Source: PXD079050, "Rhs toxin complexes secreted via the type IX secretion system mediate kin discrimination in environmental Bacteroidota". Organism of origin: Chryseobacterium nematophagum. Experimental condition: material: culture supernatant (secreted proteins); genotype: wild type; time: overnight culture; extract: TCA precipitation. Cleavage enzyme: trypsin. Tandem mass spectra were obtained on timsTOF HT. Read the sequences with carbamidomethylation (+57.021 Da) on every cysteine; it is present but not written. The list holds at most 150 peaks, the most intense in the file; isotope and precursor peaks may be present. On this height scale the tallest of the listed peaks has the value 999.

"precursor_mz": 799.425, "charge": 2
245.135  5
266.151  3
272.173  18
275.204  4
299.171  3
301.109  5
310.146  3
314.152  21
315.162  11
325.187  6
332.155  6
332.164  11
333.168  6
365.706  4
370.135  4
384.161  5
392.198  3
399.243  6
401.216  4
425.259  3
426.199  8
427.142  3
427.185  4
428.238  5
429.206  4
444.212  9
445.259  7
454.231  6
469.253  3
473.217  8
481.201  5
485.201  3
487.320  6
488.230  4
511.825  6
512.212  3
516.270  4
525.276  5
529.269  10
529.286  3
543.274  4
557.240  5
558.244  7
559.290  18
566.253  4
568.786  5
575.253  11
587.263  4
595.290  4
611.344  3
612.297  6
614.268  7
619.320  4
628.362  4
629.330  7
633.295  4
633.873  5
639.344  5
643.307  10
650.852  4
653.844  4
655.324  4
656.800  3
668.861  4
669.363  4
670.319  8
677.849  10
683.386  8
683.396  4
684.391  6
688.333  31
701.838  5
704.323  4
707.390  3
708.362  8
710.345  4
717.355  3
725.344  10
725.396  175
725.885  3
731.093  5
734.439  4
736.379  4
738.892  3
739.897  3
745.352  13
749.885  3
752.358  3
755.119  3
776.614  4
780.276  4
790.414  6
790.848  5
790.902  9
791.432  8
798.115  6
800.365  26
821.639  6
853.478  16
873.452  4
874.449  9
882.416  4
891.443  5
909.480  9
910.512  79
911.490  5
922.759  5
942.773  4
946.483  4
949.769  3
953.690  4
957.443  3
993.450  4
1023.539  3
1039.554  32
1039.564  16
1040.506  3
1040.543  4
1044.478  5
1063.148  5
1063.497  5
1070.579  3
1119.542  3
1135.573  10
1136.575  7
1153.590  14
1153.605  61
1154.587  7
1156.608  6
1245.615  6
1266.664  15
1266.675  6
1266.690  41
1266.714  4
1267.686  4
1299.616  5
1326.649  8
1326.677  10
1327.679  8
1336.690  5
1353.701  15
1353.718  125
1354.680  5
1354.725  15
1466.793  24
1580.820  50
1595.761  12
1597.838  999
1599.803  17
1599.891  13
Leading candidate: MISLNEGKPVQEPR
Confidence: 99%
Modified residues: none | Molecular formula: C68H116N20O22S | Monoisotopic mass: 1596.8294 Da | Backbone bonds with an ion: 11 of 13 | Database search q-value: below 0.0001 | Stretches of unproven order: P9-V10, P13-R14
Peaks accounted for: y2 at 272.173, y3 at 401.216, y4 at 529.269, y6 at 725.396, y7 at 853.478, y8 at 910.512, y9 at 1039.554, y10 at 1153.590, y11 at 1266.690, y12 at 1353.718, y13 at 1466.793, b2 at 245.135, b3 at 332.164, b5 at 559.290, b6 at 688.333, b7 at 745.352, b8 at 873.452, b12 at 1326.677, y6-H2O at 707.390, y6-NH3 at 708.362, y10-H2O at 1135.573, y10-NH3²⁺ at 568.786, y12-NH3 at 1336.690, b3-H2O at 314.152, b6-H2O at 670.319, b12-NH3²⁺ at 655.324, precursor-H2O²⁺ at 790.414, precursor-NH3²⁺ at 790.902, precursor at 1597.838, internal PVQ at 325.187, internal NEGK at 429.206, internal SLNE at 444.212, internal PVQE at 454.231, y10-H2O iso1 at 1136.575, y10 iso1 at 1154.587, y11 iso1 at 1267.686, b12 iso1 at 1327.679, y12 iso1 at 1354.725